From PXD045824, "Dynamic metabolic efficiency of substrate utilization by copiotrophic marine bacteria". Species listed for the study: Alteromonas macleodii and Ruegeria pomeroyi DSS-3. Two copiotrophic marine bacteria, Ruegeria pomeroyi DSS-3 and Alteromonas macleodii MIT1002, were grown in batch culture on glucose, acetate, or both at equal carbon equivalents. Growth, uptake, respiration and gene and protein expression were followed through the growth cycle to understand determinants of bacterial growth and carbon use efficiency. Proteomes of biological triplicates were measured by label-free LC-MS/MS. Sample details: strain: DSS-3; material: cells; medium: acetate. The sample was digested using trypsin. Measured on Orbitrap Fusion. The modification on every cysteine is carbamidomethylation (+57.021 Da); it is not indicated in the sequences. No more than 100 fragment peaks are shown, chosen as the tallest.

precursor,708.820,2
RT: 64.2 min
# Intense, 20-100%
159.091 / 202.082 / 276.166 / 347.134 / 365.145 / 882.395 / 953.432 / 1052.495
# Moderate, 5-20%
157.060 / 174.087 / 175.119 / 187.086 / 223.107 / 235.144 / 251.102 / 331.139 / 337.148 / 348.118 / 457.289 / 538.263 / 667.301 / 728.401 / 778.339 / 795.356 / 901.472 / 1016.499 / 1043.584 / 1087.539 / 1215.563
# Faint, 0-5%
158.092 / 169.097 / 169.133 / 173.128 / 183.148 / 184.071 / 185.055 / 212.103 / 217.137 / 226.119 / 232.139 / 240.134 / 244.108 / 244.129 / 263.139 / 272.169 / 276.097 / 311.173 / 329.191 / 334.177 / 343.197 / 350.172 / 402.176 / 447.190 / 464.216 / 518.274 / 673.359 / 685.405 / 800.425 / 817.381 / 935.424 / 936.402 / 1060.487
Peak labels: y1+ at 175.119, y2+ at 276.166, y4+ at 538.263, y5+ at 667.301, y6+ at 795.356, y7+ at 882.395, y8+ at 953.432, y9+ at 1052.495, y10+ at 1215.563, b2+ at 202.082, b3+ at 365.145, b4+ at 464.216, y1-NH3+ at 158.092, y6-NH3+ at 778.339, y8-H2O+ at 935.424, y8-NH3+ at 936.402, b2-H2O+ at 184.071, b2-NH3+ at 185.055, b3-H2O+ at 347.134, b3-NH3+ at 348.118, b4-NH3+ at 447.190, a2+ at 174.087, a3+ at 337.148, int(SY-CO) at 223.107, int(YV-CO) at 235.144, int(SY) at 251.102, int(YV) at 263.139, int(YVA) at 334.177, int(SYV) at 350.172
Ranked matches:
  NSYVASQEFDTR (prob. 99%)
Modifications: none; Molecular formula: C60H89N17O23; Matched intensity: 72%; Backbone bonds with an ion: 9 of 11; From protein: FixH protein, putative (SPO3521, Q5LMP2); Organism: Ruegeria pomeroyi; Measured neutral mass: 1415.625 Da